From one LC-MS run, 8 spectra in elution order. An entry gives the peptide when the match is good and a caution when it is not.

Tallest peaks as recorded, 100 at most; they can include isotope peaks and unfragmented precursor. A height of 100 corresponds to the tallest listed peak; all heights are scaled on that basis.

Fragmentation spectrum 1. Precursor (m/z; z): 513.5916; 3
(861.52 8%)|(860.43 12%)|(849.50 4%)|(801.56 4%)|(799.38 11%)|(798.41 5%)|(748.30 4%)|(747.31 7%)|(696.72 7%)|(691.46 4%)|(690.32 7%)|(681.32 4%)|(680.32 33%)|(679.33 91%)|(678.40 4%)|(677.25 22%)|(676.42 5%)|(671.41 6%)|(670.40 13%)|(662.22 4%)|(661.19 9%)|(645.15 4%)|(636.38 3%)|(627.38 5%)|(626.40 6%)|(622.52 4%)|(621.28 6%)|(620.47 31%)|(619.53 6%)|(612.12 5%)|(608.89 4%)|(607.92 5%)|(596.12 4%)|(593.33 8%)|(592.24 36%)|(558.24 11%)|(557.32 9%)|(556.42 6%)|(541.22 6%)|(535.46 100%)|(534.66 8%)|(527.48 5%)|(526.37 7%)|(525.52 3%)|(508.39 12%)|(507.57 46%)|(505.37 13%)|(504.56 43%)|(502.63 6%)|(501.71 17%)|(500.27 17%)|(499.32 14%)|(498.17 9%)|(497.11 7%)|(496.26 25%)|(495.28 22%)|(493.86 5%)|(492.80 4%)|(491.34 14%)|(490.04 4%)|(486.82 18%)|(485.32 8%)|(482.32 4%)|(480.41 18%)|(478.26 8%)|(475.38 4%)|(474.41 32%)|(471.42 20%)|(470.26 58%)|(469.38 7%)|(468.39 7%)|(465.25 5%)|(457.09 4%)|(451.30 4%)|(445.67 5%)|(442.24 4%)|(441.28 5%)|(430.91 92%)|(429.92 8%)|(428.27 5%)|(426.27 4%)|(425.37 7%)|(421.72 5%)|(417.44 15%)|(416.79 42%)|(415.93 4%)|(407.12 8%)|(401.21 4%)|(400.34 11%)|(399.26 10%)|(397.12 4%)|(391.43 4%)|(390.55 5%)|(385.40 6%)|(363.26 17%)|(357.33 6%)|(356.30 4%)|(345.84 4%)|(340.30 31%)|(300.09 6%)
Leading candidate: ADIGIAM(+15.99)GISGSDVSK picked at isotope +2 (98%)
Formula: C63H109N17O25S
Neutral mass: 1537.753 Da (M+2 peak)
Fragment annotation:
535.46 y5
679.33 y7
470.26 b5
592.24 y6
680.32 y7 iso1
340.30 y7^2
471.42 b5 iso1
501.71 b11^2
670.40 b7-H2O
534.66 y11^2
593.33 y6 iso1
671.41 b7-H2O iso1
357.33 b4
541.22 b6
300.09 b3
849.50 y9

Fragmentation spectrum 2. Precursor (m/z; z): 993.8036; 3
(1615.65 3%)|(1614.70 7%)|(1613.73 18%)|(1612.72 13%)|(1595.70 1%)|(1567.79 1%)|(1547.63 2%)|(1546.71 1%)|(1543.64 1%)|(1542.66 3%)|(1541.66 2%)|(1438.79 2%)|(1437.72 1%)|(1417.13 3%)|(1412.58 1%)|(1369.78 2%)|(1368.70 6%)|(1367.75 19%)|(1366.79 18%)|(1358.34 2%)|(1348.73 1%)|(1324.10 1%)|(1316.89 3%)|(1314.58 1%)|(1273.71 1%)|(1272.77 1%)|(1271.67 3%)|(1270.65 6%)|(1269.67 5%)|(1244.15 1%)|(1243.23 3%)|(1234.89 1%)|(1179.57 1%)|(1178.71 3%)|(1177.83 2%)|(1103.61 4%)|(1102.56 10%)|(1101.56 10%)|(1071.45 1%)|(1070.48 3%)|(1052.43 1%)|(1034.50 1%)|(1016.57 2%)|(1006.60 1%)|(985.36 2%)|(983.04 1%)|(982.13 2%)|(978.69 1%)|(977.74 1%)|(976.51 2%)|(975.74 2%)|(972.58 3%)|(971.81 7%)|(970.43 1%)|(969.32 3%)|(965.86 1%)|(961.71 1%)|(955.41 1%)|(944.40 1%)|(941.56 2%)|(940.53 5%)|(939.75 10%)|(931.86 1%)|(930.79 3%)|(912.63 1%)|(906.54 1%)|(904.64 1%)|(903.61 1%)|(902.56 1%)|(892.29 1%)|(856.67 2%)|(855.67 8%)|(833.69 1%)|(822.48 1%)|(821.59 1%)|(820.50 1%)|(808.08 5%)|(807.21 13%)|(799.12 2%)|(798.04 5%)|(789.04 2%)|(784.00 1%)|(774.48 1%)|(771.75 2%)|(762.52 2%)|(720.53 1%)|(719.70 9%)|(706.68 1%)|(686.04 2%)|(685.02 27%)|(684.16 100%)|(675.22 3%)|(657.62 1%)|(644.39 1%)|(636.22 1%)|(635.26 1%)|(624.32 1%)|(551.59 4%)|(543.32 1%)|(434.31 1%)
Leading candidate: M(+15.99)PTFESEETKDVEAPPAPQN(+0.98)SQLTWK picked at isotope +2 (60%); alternatively M(+15.99)PTFESEETKDVEAPPAPQNSQLTWK picked at isotope +3 (15%); alternatively M(+15.99)PTFESEETKDVEAPPAPQ(+0.98)NSQLTWK picked at isotope +2 (10%)
Neutral mass: 2978.389 Da (M+2 peak)
Fragment annotation, assuming the first:
684.16 y12^2
1367.75 y12
1102.56 y9
719.70 y13^2
1270.65 y11
1368.70 y12 iso1
1103.61 y9 iso1
1271.67 y11 iso1
1243.23 y22^2
1316.89 y23^2
1178.71 y21^2
1070.48 y19^2
1358.34 y24-H2O^2

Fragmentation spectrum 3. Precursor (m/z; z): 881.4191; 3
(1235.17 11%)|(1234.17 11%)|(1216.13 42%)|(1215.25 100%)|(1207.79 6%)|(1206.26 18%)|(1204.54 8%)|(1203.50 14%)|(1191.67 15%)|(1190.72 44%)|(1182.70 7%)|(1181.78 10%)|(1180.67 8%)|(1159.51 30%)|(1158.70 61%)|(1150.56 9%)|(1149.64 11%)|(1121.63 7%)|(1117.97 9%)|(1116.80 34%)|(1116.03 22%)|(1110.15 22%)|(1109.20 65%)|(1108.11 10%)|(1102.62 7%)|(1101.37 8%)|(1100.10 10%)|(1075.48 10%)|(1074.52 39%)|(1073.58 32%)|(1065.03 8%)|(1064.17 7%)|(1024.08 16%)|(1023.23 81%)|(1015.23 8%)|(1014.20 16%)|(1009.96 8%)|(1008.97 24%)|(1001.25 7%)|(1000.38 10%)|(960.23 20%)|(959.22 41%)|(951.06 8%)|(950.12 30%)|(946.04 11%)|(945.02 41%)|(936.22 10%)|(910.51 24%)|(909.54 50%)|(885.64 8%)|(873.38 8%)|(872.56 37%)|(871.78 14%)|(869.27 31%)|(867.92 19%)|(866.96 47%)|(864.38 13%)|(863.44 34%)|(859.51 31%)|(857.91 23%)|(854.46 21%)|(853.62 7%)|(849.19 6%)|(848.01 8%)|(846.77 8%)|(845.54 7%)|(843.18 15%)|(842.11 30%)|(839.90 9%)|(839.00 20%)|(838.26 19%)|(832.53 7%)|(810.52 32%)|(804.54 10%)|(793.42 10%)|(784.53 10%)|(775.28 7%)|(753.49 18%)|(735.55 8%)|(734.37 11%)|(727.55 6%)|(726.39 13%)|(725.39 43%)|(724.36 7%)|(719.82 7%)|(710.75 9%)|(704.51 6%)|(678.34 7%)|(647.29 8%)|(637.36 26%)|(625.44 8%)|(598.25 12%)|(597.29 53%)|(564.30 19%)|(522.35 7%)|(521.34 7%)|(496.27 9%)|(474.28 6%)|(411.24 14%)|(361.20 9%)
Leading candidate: IVIVAEQRPDSTEEDSFQWM(+15.99)SR picked at isotope +3 (60%); alternatively IVIVAEQRPDSTEEDSFQ(+0.98)WM(+15.99)SR picked at isotope +2 (35%)
Neutral mass: 2641.235 Da (M+3 peak)
Fragment annotation, assuming the first:
1023.23 b18^2
909.54 b8
959.22 b17^2
950.12 b17-H2O^2
842.11 b15^2
910.51 b8 iso1
1116.03 b19^2
753.49 b7
1108.11 y18^2
784.53 b14^2
496.27 b5
885.64 b16^2
625.44 b6
719.82 b13^2
1121.63 b10

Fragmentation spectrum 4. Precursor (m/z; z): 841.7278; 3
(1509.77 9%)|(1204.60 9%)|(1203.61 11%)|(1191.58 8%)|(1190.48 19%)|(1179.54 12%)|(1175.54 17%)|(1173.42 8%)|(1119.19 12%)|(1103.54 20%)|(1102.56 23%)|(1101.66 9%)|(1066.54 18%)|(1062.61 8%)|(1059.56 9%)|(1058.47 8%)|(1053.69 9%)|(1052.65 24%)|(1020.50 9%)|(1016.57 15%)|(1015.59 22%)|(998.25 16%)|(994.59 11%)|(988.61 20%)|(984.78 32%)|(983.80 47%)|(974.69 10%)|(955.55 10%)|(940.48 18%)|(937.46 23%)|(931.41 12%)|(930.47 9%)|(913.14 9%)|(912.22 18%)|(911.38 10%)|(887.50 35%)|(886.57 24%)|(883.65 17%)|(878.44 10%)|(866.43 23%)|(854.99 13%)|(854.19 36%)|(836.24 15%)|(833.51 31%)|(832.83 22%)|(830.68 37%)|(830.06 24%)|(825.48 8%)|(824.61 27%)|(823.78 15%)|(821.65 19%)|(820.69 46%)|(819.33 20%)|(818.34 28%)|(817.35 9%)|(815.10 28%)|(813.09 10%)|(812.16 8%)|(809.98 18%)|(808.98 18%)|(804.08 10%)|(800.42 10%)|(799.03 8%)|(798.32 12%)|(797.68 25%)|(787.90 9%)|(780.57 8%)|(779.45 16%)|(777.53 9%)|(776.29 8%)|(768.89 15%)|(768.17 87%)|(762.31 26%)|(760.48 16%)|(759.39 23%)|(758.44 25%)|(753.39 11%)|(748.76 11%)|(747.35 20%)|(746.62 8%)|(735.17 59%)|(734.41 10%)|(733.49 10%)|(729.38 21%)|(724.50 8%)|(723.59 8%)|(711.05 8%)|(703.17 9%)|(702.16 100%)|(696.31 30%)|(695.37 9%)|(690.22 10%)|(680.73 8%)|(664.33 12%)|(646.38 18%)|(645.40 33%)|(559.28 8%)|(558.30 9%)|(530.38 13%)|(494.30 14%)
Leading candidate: AC(+47.98)VVHGSDLKDM(+15.99)TSEQLDEILR (85%); alternatively none of these (15%)
Formula: C102H171N29O41S2
Precursor error: -0.5 ppm
Neutral mass: 2522.162 Da
Fragment annotation:
983.80 y17^2
854.19 y14^2
645.40 y5
797.68 y13^2
758.44 y6
886.57 y7
1102.56 y9
1015.59 y8
1103.54 y9 iso1
646.38 y5 iso1
883.65 b16^2
1016.57 y8 iso1
530.38 y4
1203.61 y10
733.49 y12^2
911.38 y15^2
930.47 b9
817.35 b8
1101.66 y19^2
558.30 b5
1204.60 y10 iso1
1058.47 b10
1173.42 b11

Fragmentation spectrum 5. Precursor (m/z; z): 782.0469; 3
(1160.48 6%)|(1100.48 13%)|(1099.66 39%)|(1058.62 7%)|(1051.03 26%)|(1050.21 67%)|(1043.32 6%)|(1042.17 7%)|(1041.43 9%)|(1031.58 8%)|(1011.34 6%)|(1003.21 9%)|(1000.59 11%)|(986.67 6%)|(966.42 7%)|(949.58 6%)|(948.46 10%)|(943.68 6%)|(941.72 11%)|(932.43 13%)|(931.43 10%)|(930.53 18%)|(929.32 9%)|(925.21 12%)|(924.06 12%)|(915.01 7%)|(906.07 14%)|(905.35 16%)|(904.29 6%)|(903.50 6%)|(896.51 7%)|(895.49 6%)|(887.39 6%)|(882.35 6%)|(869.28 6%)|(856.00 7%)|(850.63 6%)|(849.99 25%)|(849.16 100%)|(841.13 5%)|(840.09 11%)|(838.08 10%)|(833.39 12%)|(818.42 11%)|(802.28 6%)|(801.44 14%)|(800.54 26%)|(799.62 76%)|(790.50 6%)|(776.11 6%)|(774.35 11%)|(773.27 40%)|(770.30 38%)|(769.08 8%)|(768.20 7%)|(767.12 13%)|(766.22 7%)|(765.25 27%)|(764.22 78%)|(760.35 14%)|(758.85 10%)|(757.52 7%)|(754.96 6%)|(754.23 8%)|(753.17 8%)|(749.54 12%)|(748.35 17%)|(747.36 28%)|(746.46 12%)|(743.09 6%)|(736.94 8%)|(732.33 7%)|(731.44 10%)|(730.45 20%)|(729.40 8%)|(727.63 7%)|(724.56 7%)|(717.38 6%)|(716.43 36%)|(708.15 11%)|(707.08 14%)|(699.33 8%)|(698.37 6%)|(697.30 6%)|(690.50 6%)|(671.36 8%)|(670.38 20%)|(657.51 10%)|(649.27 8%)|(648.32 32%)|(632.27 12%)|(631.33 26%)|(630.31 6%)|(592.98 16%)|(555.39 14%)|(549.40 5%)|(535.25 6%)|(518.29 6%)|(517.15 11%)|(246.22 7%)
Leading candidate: EGNYAIVANVESM(+15.99)DYDPLVVK picked at isotope +2 (99%)
Formula: C103H160N24O36S
Neutral mass: 2343.119 Da (M+2 peak)
Fragment annotation:
648.32 b6
747.36 b7
631.33 b6-NH3
670.38 y6
930.53 y8-H2O
748.35 b7 iso1
555.39 y5
932.43 b9
632.27 b6-NH3 iso1
833.39 y7
746.46 b14-H2O^2
517.15 b5-H2O
818.42 b8
931.43 y8-H2O iso1
948.46 y8
729.40 b7-H2O
649.27 b6 iso1
1031.58 b10
671.36 y6 iso1
246.22 y2
535.25 b5
1160.48 b11
949.58 y8 iso1
630.31 b6-H2O

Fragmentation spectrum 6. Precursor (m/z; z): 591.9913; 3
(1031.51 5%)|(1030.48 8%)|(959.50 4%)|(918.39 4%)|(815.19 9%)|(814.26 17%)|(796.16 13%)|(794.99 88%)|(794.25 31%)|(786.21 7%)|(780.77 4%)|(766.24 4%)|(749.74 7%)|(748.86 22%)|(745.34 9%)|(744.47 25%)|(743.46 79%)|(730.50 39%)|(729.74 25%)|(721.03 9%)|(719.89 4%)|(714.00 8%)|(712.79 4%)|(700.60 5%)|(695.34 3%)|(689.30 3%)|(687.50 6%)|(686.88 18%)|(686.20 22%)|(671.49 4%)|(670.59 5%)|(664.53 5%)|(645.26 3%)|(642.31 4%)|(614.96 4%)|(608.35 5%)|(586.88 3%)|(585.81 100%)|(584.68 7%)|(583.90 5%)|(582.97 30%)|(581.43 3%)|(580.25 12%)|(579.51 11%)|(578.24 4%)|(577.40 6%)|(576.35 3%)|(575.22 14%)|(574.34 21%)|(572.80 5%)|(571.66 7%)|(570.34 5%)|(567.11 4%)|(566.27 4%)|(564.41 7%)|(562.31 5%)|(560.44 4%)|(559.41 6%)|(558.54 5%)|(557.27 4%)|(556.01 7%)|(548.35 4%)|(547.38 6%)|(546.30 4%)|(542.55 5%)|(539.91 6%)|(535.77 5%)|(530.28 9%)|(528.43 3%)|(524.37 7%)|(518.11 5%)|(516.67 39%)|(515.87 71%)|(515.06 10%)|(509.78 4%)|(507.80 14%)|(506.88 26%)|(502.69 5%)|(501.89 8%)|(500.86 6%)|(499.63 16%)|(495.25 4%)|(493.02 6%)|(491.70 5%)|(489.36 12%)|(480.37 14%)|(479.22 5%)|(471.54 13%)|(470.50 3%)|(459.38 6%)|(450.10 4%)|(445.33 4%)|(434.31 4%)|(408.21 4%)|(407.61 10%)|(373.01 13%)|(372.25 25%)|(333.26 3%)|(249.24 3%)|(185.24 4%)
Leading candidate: ELEKENASLALSLVEK picked at isotope +1 (35%); alternatively none of these (65%)
Neutral mass: 1772.952 Da (M+1 peak)
Fragment annotation:
585.81 prec-H2O^3
743.46 b6
515.87 y10^2
506.88 y10-H2O^2
372.25 b3 or b6^2
744.47 b6 iso1
814.26 b7 or b15^2
480.37 y9^2
407.61 b7^2
1030.48 y10
1031.51 y10 iso1
959.50 y9

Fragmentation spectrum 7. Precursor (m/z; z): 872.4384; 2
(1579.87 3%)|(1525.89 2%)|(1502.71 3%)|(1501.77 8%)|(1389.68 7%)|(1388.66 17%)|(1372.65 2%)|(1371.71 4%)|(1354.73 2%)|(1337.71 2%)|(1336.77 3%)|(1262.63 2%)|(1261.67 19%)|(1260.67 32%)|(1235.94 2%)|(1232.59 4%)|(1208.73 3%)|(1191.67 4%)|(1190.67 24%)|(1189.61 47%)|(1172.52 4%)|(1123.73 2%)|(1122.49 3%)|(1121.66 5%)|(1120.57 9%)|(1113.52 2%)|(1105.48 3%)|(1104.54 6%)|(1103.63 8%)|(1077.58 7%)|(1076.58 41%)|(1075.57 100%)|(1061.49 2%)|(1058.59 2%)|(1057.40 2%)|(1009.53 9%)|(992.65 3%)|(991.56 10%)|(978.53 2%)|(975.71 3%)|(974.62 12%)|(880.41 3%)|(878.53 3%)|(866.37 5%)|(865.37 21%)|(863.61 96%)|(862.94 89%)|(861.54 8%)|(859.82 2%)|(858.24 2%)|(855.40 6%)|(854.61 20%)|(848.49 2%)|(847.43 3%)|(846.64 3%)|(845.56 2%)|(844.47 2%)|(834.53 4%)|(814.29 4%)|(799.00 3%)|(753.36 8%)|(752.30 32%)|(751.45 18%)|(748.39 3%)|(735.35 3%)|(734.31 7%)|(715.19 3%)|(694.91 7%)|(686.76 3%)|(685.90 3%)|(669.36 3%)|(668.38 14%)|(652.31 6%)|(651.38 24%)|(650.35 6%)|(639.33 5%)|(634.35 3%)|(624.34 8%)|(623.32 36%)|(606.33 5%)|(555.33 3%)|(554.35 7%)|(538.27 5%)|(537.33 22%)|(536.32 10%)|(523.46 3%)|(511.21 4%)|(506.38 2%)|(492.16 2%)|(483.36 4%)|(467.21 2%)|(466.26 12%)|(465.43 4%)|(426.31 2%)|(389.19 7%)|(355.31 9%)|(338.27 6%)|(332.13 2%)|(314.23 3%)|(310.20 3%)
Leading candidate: M(+15.99)AWTLIEQLQGGSYK picked at isotope +3 (99%)
Formula: C78H121N19O24S
Neutral mass: 1742.862 Da (M+3 peak)
Fragment annotation:
752.30 y7
991.56 y9-H2O
1009.53 y9
861.54 b7
753.36 y7 iso1
734.31 y7-H2O
639.33 y6
511.21 y5
992.65 y9-H2O iso1
1336.77 y12
880.41 y8
310.20 y2
1337.71 y12 iso1
506.38 b4

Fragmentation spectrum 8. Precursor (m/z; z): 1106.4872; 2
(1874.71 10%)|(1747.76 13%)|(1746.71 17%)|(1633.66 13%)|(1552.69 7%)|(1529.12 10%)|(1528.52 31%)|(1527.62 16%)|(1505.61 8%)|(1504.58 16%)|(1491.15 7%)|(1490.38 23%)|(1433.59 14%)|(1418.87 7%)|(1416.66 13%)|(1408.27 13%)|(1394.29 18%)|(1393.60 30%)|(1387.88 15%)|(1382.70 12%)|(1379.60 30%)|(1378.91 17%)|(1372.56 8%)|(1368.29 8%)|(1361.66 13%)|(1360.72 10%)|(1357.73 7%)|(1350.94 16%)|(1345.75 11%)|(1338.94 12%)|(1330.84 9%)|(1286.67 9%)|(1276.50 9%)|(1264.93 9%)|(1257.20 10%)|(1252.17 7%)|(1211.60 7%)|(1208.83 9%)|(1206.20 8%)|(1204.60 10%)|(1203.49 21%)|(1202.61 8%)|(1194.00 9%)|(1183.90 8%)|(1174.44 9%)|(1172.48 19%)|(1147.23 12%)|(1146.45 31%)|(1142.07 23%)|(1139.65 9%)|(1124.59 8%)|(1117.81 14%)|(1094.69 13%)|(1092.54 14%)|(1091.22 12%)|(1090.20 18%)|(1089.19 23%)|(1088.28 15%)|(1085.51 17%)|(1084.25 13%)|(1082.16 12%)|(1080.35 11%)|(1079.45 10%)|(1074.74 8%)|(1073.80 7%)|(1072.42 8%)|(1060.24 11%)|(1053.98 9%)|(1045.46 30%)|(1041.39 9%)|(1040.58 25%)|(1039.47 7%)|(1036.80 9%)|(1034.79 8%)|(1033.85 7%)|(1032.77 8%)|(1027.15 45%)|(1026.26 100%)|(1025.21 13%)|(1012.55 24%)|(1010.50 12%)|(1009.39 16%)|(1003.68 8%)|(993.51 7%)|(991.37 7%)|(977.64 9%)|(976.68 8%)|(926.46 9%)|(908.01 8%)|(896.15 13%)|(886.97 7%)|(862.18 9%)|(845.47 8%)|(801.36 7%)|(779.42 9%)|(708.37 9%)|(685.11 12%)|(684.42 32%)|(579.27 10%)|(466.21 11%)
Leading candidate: ETASGDVDSFYNFAEIQM(+15.99)GI picked at isotope +2 (75%); alternatively none of these (25%)
Neutral mass: 2210.960 Da (M+2 peak)
Fragment annotation:
1172.48 b11
1746.71 b16
1504.58 b14
1009.39 b10
1433.59 b13
1747.76 b16 iso1
1633.66 b15
1010.50 b10 iso1
1874.71 b17
1286.67 b12
862.18 b9
1505.61 b14 iso1
991.37 b10-H2O

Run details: The sample is from Mus musculus. Experimental condition: strain: C57BL/6; material: brain cortex. Proteins were cut into peptides with trypsin. The mass spectrometer used was Orbitrap Fusion Lumos, with CID as the fragmentation method. The fragment scans are low resolution (about ±0.5 m/z).